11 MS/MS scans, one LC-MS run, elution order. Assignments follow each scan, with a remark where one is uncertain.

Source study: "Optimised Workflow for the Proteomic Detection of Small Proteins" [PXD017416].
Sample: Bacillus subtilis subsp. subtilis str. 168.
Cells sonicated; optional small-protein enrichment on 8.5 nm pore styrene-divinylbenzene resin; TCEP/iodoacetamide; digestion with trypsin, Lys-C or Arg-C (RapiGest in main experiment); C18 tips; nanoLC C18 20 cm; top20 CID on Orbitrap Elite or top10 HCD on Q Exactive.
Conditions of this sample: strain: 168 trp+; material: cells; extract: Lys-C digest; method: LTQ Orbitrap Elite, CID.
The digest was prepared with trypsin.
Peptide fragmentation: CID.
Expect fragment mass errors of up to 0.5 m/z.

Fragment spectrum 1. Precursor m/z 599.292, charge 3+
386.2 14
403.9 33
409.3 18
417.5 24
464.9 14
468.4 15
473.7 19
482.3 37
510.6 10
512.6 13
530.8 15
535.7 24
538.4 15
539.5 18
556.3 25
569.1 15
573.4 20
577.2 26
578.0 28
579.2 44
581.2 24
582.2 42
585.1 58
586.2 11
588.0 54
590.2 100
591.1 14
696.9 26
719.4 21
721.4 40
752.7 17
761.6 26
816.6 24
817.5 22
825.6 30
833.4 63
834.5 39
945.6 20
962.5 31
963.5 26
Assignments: 590.2 -> y4, 719.4 -> y5, 833.4 -> y6, 962.5 -> y7, 538.4 -> y8^2, 721.4 -> b5, 539.5 -> b8^2, 696.9 -> b10^2, 761.6 -> b11^2, 825.6 -> b12^2, 386.2 -> y3-H2O, 945.6 -> b7-H2O, 417.5 -> y6^2 or b6^2, 591.1 -> y4 M+1
Candidate sequences:
1. YRTK[Carbamyl]EIENEWEQK [low, 45%]
2. [Carbamyl]-YRTKEIENEWEQK [low, 40%]
Neutral mass: 1794.854 Da

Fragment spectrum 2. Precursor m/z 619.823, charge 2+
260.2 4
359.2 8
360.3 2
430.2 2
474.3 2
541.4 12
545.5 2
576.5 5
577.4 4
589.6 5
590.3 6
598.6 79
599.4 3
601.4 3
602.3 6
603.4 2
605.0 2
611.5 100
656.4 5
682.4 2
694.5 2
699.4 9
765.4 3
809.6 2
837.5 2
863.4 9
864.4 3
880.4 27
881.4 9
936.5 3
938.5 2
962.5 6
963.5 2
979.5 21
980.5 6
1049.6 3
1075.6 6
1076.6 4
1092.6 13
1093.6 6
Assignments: 260.2 -> y2, 359.2 -> y3, 474.3 -> y4, 938.5 -> y8, 430.2 -> b3, 765.4 -> b6, 880.4 -> b7, 979.5 -> b8, 1092.6 -> b9, 863.4 -> b7-NH3, 962.5 -> b8-NH3, 1075.6 -> b9-NH3, 360.3 -> y3 M+1, 864.4 -> b7-NH3 M+1, 881.4 -> b7 M+1, 963.5 -> b8-NH3 M+1, 980.5 -> b8 M+1, 1093.6 -> b9 M+1
Candidate sequences:
1. [Carbamyl]-TRETYADVIK [fairly high, 85%]
Theoretical neutral mass: 1237.6303 Da
Bonds covered: 6 of 9
Neutral mass: 1237.631 Da

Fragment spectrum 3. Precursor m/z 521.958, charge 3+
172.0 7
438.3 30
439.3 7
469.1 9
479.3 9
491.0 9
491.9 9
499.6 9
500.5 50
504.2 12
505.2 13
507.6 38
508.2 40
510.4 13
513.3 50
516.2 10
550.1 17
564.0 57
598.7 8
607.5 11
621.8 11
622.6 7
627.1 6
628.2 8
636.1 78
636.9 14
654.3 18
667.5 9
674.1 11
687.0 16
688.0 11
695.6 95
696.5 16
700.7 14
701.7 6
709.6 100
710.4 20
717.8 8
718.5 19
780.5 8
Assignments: 438.3 -> y4, 654.3 -> y6, 505.2 -> y10^2, 499.6 -> b9^2, 564.0 -> b10^2, 607.5 -> b11^2, 636.1 -> b12^2, 709.6 -> b13^2, 667.5 -> b6-NH3, 627.1 -> b12-H2O^2, 516.2 -> precursor-H2O^3, 439.3 -> y4 M+1
Candidate sequences:
1. [Carbamyl]-LSRRGALLSESGFK [low, 60%]
Neutral mass: 1562.852 Da

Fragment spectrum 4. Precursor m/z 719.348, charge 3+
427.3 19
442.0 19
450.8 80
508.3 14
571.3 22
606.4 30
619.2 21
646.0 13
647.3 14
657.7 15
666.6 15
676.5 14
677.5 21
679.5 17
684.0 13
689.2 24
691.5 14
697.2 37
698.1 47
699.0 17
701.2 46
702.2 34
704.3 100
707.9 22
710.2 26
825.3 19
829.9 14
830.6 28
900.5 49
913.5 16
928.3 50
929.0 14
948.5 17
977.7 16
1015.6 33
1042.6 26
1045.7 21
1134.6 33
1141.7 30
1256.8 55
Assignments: no ion series assigned
Candidate sequences: no peptide assigned
Neutral mass: 2155.022 Da

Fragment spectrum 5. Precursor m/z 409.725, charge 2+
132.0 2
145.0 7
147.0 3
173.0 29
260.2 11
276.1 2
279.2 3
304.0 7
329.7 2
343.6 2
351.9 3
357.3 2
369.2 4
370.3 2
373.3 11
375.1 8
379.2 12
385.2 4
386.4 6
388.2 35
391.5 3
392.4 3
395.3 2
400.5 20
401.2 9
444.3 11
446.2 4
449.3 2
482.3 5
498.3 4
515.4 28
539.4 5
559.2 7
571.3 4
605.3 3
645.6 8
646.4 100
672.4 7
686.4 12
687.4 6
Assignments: 147.0 -> y1, 260.2 -> y2, 373.3 -> y3, 444.3 -> y4, 515.4 -> y5, 646.4 -> y6, 173.0 -> b1, 304.0 -> b2, 375.1 -> b3, 446.2 -> b4, 559.2 -> b5, 672.4 -> b6, 498.3 -> y5-NH3, 145.0 -> a1, 276.1 -> a2, 400.5 -> precursor-H2O^2
Candidate sequences:
1. [Carbamyl]-EMAAILK [fairly high, 90%]
Theoretical neutral mass: 817.4368 Da
Bonds covered: 6 of 6
Neutral mass: 817.435 Da

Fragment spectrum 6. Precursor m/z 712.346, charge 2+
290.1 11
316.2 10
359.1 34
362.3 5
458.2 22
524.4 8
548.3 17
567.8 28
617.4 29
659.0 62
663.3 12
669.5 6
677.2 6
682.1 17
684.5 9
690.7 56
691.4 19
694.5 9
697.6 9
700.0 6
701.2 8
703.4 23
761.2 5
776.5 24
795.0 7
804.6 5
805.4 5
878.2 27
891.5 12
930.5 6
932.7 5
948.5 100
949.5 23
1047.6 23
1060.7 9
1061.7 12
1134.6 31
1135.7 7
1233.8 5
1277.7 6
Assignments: 548.3 -> y4, 663.3 -> y5, 776.5 -> y6, 891.5 -> y7, 948.5 -> y8, 1047.6 -> y9, 524.4 -> y9^2, 1134.6 -> y10, 567.8 -> y10^2, 1233.8 -> y11, 617.4 -> y11^2, 290.1 -> b2, 1277.7 -> b11, 930.5 -> y8-H2O, 359.1 -> b3-H2O, 458.2 -> b4-H2O, 703.4 -> precursor-H2O^2, 949.5 -> y8 M+1, 1135.7 -> y10 M+1
Candidate sequences:
1. [Carbamyl]-FVSVGDLDTYHK [fairly high, 85%]
Theoretical neutral mass: 1422.6779 Da
Bonds covered: 9 of 11
Neutral mass: 1422.677 Da

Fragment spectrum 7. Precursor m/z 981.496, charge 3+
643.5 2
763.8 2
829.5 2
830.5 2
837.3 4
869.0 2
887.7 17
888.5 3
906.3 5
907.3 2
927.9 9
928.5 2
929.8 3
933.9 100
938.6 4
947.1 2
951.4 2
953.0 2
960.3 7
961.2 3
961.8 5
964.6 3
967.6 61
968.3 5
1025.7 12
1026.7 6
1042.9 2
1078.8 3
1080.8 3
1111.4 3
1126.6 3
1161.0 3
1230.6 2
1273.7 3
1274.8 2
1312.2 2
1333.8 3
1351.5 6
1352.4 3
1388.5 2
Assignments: 643.5 -> y6, 829.5 -> y8, 1025.7 -> y10, 1126.6 -> y11, 1273.7 -> y12, 1351.5 -> y25^2, 933.9 -> y26^3, 927.9 -> y26-H2O^3 or y26-NH3^3, 1026.7 -> y10 M+1, 1274.8 -> y12 M+1
Candidate sequences:
1. [Carbamyl]-TPPGNIVHTGDFKFDFTPVGEPANLTK [very low, 35%]
Neutral mass: 2941.466 Da

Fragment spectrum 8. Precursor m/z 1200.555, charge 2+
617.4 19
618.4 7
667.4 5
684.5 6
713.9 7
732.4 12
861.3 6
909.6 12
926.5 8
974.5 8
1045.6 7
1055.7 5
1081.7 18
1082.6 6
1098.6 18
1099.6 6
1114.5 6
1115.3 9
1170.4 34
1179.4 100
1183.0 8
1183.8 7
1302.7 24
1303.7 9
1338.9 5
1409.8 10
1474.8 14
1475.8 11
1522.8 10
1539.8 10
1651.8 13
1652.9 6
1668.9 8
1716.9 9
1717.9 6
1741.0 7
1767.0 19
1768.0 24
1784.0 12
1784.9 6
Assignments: 617.4 -> y4, 732.4 -> y5, 861.3 -> y6, 974.5 -> y7, 1045.6 -> y8, 1302.7 -> y10, 1474.8 -> y12, 1716.9 -> y14, 1114.5 -> y18^2, 684.5 -> b5, 926.5 -> b7, 1098.6 -> b9, 713.9 -> b12^2, 1539.8 -> b13, 1668.9 -> b14, 1784.0 -> b15, 667.4 -> b5-NH3, 909.6 -> b7-NH3, 1081.7 -> b9-NH3, 1409.8 -> b12-NH3, 1522.8 -> b13-NH3, 1651.8 -> b14-NH3, 1767.0 -> b15-NH3, 618.4 -> y4 M+1, 1082.6 -> b9-NH3 M+1, 1099.6 -> b9 M+1, 1303.7 -> y10 M+1, 1475.8 -> y12 M+1, 1652.9 -> b14-NH3 M+1, 1717.9 -> y14 M+1, 1768.0 -> b15-NH3 M+1, 1784.9 -> b15 M+1
Candidate sequences:
1. [Carbamyl]-ERLIELEGDEQALEDC[Carbamidomethyl]FYK [fairly high, 85%]
Theoretical neutral mass: 2399.0951 Da
Bonds covered: 9 of 18
Neutral mass: 2399.095 Da

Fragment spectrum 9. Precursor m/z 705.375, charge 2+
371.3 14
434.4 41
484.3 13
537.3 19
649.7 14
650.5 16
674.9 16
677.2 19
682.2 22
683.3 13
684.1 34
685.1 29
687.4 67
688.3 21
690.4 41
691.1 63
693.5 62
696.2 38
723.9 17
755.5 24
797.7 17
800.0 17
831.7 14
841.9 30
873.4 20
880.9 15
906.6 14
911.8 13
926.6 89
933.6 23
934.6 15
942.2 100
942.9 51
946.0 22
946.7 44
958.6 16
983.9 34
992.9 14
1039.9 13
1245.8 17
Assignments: 537.3 -> y4, 650.5 -> y5, 797.7 -> y6, 926.6 -> y7, 1039.9 -> y8, 371.3 -> b3, 484.3 -> b4, 873.4 -> b7, 1245.8 -> b10-H2O, 696.2 -> precursor-H2O^2
Candidate sequences:
1. [Carbamyl]-QQAIEFINYLK [fairly high, 90%]
Theoretical neutral mass: 1408.7351 Da
Bonds covered: 5 of 10
Neutral mass: 1408.735 Da

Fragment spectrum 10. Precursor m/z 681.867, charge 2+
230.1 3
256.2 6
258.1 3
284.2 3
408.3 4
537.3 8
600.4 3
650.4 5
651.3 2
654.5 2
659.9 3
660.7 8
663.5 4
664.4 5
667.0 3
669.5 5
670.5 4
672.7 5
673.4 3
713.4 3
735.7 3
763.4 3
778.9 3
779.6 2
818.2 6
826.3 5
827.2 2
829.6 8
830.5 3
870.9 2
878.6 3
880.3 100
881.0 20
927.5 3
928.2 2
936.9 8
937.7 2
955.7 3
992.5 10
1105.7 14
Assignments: 408.3 -> y3, 537.3 -> y4, 650.4 -> y5, 763.4 -> y6, 878.6 -> y7, 992.5 -> y8, 1105.7 -> y9, 258.1 -> b2, 600.4 -> b5, 713.4 -> b6, 955.7 -> b8, 651.3 -> y5 M+1
Candidate sequences:
1. [Carbamidomethyl]-SLLNDILEFNK [medium, 70%]
Neutral mass: 1361.719 Da

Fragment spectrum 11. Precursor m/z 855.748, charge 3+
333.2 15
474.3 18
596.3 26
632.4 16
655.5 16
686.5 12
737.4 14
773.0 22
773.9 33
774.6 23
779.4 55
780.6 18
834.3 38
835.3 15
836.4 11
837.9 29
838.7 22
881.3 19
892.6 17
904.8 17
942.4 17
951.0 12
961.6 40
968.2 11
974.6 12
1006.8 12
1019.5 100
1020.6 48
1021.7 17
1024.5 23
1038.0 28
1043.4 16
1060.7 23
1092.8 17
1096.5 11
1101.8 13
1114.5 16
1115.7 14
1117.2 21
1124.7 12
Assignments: 333.2 -> y3, 632.4 -> y6, 779.4 -> y7, 892.6 -> y8, 1092.8 -> y10, 773.9 -> y14^2, 1038.0 -> y19^2, 1019.5 -> b8, 737.4 -> b12^2, 773.0 -> b13^2, 837.9 -> b14^2, 1060.7 -> b18^2, 1117.2 -> b19^2, 474.3 -> b3-H2O, 780.6 -> y7 M+1, 1020.6 -> b8 M+1
Candidate sequences:
1. [Carbamyl]-ERYGLDEIPEDIAELFDAIGEK [very low, 25%]
Neutral mass: 2564.222 Da